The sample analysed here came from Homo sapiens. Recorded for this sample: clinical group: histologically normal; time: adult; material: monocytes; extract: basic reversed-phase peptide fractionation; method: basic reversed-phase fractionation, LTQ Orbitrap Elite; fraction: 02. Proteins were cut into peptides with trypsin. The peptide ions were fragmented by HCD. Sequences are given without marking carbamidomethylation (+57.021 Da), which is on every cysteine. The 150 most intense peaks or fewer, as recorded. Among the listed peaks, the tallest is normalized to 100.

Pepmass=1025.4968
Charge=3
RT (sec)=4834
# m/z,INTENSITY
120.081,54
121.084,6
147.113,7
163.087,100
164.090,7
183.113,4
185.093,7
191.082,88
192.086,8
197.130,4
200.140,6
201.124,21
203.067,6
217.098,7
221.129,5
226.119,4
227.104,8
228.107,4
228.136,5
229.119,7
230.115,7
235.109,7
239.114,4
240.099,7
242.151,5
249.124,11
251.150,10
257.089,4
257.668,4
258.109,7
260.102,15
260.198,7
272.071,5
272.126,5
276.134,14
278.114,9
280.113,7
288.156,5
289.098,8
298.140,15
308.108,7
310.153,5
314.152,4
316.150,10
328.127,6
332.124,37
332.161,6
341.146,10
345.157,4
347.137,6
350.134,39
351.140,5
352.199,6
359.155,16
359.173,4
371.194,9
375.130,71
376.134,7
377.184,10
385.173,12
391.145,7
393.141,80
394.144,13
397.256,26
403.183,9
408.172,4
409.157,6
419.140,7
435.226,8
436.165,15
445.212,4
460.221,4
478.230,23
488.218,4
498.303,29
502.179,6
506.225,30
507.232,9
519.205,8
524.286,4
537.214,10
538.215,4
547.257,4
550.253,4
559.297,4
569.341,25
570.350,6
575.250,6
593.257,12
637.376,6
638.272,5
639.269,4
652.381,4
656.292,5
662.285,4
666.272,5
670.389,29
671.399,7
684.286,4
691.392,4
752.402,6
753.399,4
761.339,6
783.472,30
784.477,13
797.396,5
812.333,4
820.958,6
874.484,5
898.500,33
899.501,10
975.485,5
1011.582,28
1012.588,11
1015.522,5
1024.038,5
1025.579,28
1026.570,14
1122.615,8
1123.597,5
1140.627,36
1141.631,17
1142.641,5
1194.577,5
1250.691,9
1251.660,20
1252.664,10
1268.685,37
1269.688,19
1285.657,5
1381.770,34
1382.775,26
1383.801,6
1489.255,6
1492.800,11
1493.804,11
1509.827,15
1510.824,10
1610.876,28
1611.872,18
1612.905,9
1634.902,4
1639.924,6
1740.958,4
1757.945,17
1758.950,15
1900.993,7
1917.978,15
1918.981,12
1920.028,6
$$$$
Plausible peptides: {"(+43.01)-FSDISSTTFQCFTQLQELDLTATHLK": "99%"}
Monoisotopic mass: 3073.4703 Da; Mass error: -0.6 ppm; Matched intensity: 75%; Protein: CD180 antigen (CD180, Q99467); Species: Homo sapiens; Residues the ladder does not order: S6-Q10
Peak labels: y1 at 147.11 | y2 at 260.20 | y3 at 397.26 | y4 at 498.30 | y5 at 569.34 | y6 at 670.39 | y7 at 783.47 | y8 at 898.50 | y9 at 1011.58 | y10 at 1140.63 | y11 at 1268.69 | y12 at 1381.77 | y12(2+) at 691.39 | y13 at 1509.83 | y14 at 1610.88 | y15 at 1757.95 | y16 at 1917.98 | b1 at 191.08 | b2 at 278.11 | b3 at 393.14 | b4 at 506.23 | b5 at 593.26 | y6-H2O at 652.38 | y10-H2O at 1122.62 | y10-NH3 at 1123.60 | y11-NH3 at 1251.66 | y13-NH3 at 1492.80 | b2-H2O at 260.10 | b3-H2O at 375.13 | b4-H2O at 488.22 | b5-H2O at 575.25 | b6-H2O at 662.29 | a1 at 163.09 | a4 at 478.23 | internal IS-H2O at 183.11 | internal IS at 201.12 | internal SD at 203.07 | internal TF-CO at 221.13 | internal DI at 229.12 | internal TQ at 230.12 | internal TH at 239.11 | internal QE-H2O at 240.10 | internal QL at 242.15 | internal TF at 249.12 | internal HL at 251.15 | internal QE at 258.11 | internal FQ at 276.13 | internal CF-CO at 280.11 | internal ISS at 288.16 | internal QC at 289.10 | internal SDI-H2O at 298.14 | internal CF at 308.11 | internal ATH at 310.15 | internal SDI at 316.15 | internal THL at 352.20 | internal TFQ-H2O at 359.17 | internal LQE at 371.19 | internal TFQ at 377.18 | internal CFT-H2O at 391.15 | internal SDIS at 403.18 | internal CFT at 409.16 | internal FQC at 436.17 | internal TFQC at 537.21 | immonium F at 120.08 | immonium F isotope at 121.08 | a1 isotope at 164.09 | b1 isotope at 192.09 | b3-H2O isotope at 376.13 | b3 isotope at 394.14 | b4 isotope at 507.23 | internal TFQC isotope at 538.22 | y6 isotope at 671.40 | y7 isotope at 784.48 | y8 isotope at 899.50 | y9 isotope at 1012.59 | y10 isotope at 1141.63 | y10 2nd isotope at 1142.64 | y11-NH3 isotope at 1252.66 | y11 isotope at 1269.69 | y12 isotope at 1382.78 | y13-NH3 isotope at 1493.80 | y13 isotope at 1510.82 | y14 isotope at 1611.87 | y15 isotope at 1758.95 | y16 isotope at 1918.98